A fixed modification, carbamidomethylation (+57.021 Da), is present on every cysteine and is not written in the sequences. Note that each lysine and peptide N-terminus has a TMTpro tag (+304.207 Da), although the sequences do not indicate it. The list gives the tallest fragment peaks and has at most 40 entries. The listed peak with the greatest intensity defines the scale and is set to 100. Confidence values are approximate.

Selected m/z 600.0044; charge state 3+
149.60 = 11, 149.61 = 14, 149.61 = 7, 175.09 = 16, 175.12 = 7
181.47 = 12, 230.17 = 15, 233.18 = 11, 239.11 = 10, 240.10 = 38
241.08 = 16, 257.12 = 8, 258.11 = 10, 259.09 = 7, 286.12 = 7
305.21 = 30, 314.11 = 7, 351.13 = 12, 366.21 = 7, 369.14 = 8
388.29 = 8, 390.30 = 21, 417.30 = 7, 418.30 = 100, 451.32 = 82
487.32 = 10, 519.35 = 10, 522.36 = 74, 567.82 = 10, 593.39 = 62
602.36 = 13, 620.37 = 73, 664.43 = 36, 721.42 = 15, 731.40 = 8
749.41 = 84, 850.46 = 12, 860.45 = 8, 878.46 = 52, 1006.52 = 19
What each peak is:
451.32,y1 +K
522.36,y2 +A
593.39,y3 +A
664.43,y4 +A
418.30,b1 +L
620.37,b2 +W[Oxidation]
749.41,b3 +E
878.46,b4 +E
1006.52,b5 +Q
602.36,b2-H2O
731.40,b3-H2O
860.45,b4-H2O
390.30,a1
721.42,a3
850.46,a4
240.10,internal-EQ-H2O
241.08,internal-EE-H2O
257.12,internal-QQ
258.11,internal-EQ
259.09,internal-EE
305.21,cleaved tag
Candidates, best first:
1) LW[Oxidation]EEQQAAAK (prob. 90%)
Modified residues: oxidation on W2
Calculated mass: 1796.9918 Da
Mass error: -0.2 ppm
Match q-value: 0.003
Organism: Mus musculus
Precursor neutral mass: 1796.991 Da
Order not shown by the fragments: none

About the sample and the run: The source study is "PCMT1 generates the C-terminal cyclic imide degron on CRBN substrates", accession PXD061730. The study's record names Homo sapiens and Mus musculus. Recorded for this sample: run type: fraction series; material: hippocampus; tmt channels: wild type and Crbn knockout mice (4 each); fraction: 7. The peptides result from digestion with trypsin. Run on Orbitrap Eclipse, fragmented with HCD.